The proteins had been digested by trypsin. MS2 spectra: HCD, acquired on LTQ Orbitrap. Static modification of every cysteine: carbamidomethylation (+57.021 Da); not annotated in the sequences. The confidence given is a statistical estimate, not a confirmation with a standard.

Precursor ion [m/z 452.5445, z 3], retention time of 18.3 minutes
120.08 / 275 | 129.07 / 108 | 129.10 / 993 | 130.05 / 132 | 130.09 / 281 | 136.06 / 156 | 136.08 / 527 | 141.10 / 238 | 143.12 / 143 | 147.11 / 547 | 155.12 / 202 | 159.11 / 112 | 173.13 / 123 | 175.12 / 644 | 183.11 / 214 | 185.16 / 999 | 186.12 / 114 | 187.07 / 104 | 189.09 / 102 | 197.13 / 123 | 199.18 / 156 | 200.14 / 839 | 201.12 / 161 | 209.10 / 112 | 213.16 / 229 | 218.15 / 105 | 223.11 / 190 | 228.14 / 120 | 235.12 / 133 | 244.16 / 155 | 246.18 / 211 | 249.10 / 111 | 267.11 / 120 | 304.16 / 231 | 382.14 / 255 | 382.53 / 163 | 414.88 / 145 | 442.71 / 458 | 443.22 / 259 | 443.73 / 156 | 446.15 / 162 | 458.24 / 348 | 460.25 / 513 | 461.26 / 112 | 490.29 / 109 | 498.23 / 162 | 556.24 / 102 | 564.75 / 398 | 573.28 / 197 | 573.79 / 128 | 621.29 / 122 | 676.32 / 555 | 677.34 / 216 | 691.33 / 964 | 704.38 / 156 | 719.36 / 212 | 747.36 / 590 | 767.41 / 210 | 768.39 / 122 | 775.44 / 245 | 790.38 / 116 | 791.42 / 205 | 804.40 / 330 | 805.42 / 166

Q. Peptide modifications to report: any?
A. None to report.

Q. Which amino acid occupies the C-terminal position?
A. Arginine, written R.

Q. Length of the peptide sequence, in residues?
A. 12 amino acid residues.

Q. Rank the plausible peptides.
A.
- NIDEHASEGVER | near certain

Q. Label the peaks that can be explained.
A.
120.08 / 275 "unknown" | 129.07 / 108 "unknown" | 129.10 / 993 "unknown" | 130.05 / 132 "unknown" | 130.09 / 281 "unknown" | 136.06 / 156 "unknown" | 136.08 / 527 "unknown" | 141.10 / 238 "unknown" | 143.12 / 143 "unknown" | 147.11 / 547 "unknown" | 155.12 / 202 "unknown" | 159.11 / 112 "unknown" | 173.13 / 123 "unknown" | 175.12 / 644 "y1" | 183.11 / 214 "unknown" | 185.16 / 999 "unknown" | 186.12 / 114 "unknown" | 187.07 / 104 "unknown" | 189.09 / 102 "unknown" | 197.13 / 123 "unknown" | 199.18 / 156 "unknown" | 200.14 / 839 "a2" | 201.12 / 161 "unknown" | 209.10 / 112 "unknown" | 213.16 / 229 "unknown" | 218.15 / 105 "unknown" | 223.11 / 190 "unknown" | 228.14 / 120 "b2" | 235.12 / 133 "unknown" | 244.16 / 155 "unknown" | 246.18 / 211 "unknown" | 249.10 / 111 "unknown" | 267.11 / 120 "unknown" | 304.16 / 231 "y2" | 382.14 / 255 "internal DEH" | 382.53 / 163 "unknown" | 414.88 / 145 "unknown" | 442.71 / 458 "y8++" | 443.22 / 259 "y4-NH3" | 443.73 / 156 "unknown" | 446.15 / 162 "unknown" | 458.24 / 348 "unknown" | 460.25 / 513 "y4" | 461.26 / 112 "unknown" | 490.29 / 109 "unknown" | 498.23 / 162 "y9-H2O++" | 556.24 / 102 "y10-NH3++" | 564.75 / 398 "y10++" | 573.28 / 197 "unknown" | 573.79 / 128 "unknown" | 621.29 / 122 "y11++" | 676.32 / 555 "y6" | 677.34 / 216 "unknown" | 691.33 / 964 "unknown" | 704.38 / 156 "unknown" | 719.36 / 212 "unknown" | 747.36 / 590 "y7" | 767.41 / 210 "unknown" | 768.39 / 122 "unknown" | 775.44 / 245 "unknown" | 790.38 / 116 "unknown" | 791.42 / 205 "unknown" | 804.40 / 330 "unknown" | 805.42 / 166 "unknown"

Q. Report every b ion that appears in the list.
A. b2.

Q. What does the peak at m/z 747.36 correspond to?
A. Peak at m/z 747.36, assigned y7: the last 7 residues (ASEGVER), charge 1+.